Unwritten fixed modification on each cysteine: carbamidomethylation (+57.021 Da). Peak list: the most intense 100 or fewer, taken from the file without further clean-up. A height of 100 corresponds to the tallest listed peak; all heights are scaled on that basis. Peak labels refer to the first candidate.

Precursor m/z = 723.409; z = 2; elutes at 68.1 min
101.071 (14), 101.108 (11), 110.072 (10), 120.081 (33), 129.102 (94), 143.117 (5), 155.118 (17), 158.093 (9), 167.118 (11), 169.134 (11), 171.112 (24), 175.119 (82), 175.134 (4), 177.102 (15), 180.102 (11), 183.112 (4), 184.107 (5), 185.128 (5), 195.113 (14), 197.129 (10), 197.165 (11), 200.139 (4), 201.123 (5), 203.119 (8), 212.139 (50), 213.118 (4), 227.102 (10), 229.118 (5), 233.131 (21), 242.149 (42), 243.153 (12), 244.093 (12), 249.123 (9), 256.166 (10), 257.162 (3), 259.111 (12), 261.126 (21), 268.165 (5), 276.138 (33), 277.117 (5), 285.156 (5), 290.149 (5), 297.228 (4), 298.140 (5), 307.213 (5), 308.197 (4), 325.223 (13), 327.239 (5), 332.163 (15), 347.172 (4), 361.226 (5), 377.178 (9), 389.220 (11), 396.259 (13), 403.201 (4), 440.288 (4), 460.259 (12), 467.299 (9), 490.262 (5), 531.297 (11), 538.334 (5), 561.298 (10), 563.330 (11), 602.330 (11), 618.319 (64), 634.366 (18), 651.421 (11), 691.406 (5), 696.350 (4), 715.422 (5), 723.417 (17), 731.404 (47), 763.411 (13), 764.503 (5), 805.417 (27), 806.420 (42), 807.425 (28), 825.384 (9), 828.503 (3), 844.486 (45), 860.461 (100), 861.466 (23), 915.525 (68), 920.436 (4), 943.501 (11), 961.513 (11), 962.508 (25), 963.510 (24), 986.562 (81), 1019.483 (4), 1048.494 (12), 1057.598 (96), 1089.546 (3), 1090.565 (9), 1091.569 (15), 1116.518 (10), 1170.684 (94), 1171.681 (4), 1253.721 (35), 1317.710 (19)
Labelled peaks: 1057.598 y11, 1170.684 y12, 175.119 y1, 986.562 y10, 915.525 y9, 618.319 y6, 212.139 b2-CH4SO, 731.404 y7, 844.486 y8, 242.149 internal-LGA, 1253.721 y13-CH4SO, 276.138 b2, 171.112 internal-LG, 261.126 internal-M[Oxidation]I, 233.131 internal-M[Oxidation]I-CO, 1317.710 y13, 332.163 internal-M[Oxidation]IA, 396.259 b4-CH4SO, 325.223 b3-CH4SO, 259.111 b2-NH3, 460.259 b4, 243.153 internal-LGA+i, 531.297 b5, 602.330 b6, 651.421 b7-CH4SO, 101.108 a1, 389.220 b3, 561.298 y5, 256.166 internal-IAA, 158.093 y1-NH3, 467.299 b5-CH4SO, 377.178 y3, 201.123 internal-LS, 361.226 a3, 538.334 b6-CH4SO, 490.262 y4, 290.149 y2, 764.503 b8-CH4SO, 185.128 internal-IA, 715.422 b7, 143.117 internal-LG-CO, 1171.681 y12+i, 403.201 internal-M[Oxidation]IAA, 183.112 internal-LS-H2O, 828.503 b8
Peptide: KM[Oxidation]IAAALLGALSDR
Certainty: 99%
Other candidates: n/a
Monoisotopic mass: 1444.8072 Da; Backbone bonds with an ion: 13 of 13

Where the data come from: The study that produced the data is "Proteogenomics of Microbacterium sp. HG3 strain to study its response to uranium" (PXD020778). The sample was obtained from Microbacterium sp. The proteins had been digested by trypsin. Spectra from Q Exactive HF.